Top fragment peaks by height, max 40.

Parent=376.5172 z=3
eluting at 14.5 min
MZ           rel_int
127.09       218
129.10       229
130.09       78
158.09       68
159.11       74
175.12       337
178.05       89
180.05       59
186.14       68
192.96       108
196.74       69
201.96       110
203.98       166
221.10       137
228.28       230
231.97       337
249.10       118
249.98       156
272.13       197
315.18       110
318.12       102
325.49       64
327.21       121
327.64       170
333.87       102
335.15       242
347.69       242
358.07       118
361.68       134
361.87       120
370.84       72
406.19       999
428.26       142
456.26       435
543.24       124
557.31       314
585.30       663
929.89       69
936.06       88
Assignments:
* 175.12 = y1 +R
* 335.15 = y2 +C(+57.02)
* 406.19 = y3 +A
* 543.24 = y4 +H
* 272.13 = y4(2+)
* 327.21 = b2 +(+57.02)-RL
* 456.26 = b3 +E
* 585.30 = b4 +E
* 361.68 = b5(2+) +H
* 158.09 = y1-17
* 318.12 = y2-17
* 327.64 = y5-18(2+)
* 186.14 = a1
* 428.26 = a3
* 557.31 = a4
* 370.84 = precursor-17(3+)
Interpretation: (+57.02)-RLEEHAC(+57.02)R (confidence 75%)
Neutral mass: 1126.530 Da

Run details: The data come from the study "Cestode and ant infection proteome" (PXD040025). Sample from Temnothorax nylanderi. The digest was prepared with trypsin. Spectra were recorded on Q Exactive HF using HCD fragmentation.